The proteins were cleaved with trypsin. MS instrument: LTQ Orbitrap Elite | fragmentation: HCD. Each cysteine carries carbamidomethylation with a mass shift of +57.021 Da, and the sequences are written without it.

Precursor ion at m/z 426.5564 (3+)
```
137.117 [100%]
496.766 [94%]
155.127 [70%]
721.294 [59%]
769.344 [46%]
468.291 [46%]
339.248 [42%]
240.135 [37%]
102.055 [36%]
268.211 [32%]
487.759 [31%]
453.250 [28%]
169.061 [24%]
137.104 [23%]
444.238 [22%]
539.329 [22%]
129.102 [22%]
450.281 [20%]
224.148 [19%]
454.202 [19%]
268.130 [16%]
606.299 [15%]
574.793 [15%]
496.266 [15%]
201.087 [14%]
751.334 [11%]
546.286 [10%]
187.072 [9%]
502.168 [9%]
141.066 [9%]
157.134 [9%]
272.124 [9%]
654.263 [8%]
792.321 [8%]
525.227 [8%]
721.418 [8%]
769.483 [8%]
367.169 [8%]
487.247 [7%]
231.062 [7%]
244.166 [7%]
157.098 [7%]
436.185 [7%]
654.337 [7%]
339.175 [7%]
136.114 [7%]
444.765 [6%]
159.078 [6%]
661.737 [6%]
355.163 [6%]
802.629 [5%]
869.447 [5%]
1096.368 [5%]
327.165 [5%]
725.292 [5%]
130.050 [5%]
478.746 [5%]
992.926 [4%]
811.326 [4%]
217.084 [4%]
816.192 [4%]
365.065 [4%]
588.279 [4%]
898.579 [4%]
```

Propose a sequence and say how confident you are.
EGVSK[Label:13C(6)15N(2)]DDAEALK[Label:13C(6)15N(2)]
How sure: 99%

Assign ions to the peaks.
155.127 y1+, 268.211 y2+, 339.248 y3+, 468.291 y4+, 539.329 y5+, 453.250 y8++, 496.766 y9++, 187.072 b2+, 137.117 y1-H2O+, 450.281 y4-H2O+, 487.759 y9-H2O++, 169.061 b2-H2O+, 268.130 b3-H2O+, 355.163 b4-H2O+, 606.299 b6-H2O+, 102.055 a1+, 159.078 a2+, 129.102 internal GV-CO, 157.098 internal GV, 201.087 internal AE, 224.148 internal SK[Label:13C(6)15N(2)], 231.062 internal DD, 272.124 internal AEA, 339.175 internal SK[Label:13C(6)15N(2)]D, 367.169 internal K[Label:13C(6)15N(2)]DD, 454.202 internal SK[Label:13C(6)15N(2)]DD

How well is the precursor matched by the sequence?
Calculation gives m/z 426.5567, hence an error of -0.6 ppm.

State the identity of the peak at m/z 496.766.
The peak at m/z 496.766 is the ion y9++, which here means the last 9 residues (SKDDAEALK), charge 2+.